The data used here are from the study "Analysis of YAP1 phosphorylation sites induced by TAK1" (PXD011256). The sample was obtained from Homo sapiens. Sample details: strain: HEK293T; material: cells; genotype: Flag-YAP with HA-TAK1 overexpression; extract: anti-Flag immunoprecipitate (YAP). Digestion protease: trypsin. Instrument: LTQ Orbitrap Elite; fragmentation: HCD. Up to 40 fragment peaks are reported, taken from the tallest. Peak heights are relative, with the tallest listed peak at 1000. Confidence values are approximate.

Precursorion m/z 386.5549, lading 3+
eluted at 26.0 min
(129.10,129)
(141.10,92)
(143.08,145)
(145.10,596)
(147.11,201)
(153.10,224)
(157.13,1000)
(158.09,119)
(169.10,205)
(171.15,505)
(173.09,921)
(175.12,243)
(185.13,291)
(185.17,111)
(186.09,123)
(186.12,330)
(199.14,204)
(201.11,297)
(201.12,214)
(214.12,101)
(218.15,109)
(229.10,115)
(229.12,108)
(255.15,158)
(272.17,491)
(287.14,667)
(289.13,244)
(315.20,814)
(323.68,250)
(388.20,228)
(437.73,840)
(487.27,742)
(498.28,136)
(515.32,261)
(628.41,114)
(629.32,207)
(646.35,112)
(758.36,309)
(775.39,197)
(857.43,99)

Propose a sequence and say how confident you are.
* ALVVEMSRPR | almost certain, 99%

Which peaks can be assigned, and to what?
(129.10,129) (unassigned)
(141.10,92) (unassigned)
(143.08,145) (unassigned)
(145.10,596) (unassigned)
(147.11,201) (unassigned)
(153.10,224) (unassigned)
(157.13,1000) (a2)
(158.09,119) (y1-NH3)
(169.10,205) (unassigned)
(171.15,505) (int VV-CO)
(173.09,921) (unassigned)
(175.12,243) (y1)
(185.13,291) (b2)
(185.17,111) (unassigned)
(186.09,123) (unassigned)
(186.12,330) (unassigned)
(199.14,204) (int VV)
(201.11,297) (unassigned)
(201.12,214) (int VE-CO)
(214.12,101) (unassigned)
(218.15,109) (unassigned)
(229.10,115) (unassigned)
(229.12,108) (int VE)
(255.15,158) (y2-NH3)
(272.17,491) (y2)
(287.14,667) (unassigned)
(289.13,244) (unassigned)
(315.20,814) (unassigned)
(323.68,250) (y5 2+)
(388.20,228) (y6 2+)
(437.73,840) (y7 2+)
(487.27,742) (y8 2+)
(498.28,136) (y4-NH3)
(515.32,261) (unassigned)
(628.41,114) (unassigned)
(629.32,207) (y5-NH3)
(646.35,112) (y5)
(758.36,309) (y6-NH3)
(775.39,197) (y6)
(857.43,99) (y7-NH3)

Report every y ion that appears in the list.
y1, y2, y5, y6, y7 and y8.

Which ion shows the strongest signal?
mz=157.13; ion=a2; description=the first 2 residues (AL), charge 1+, minus CO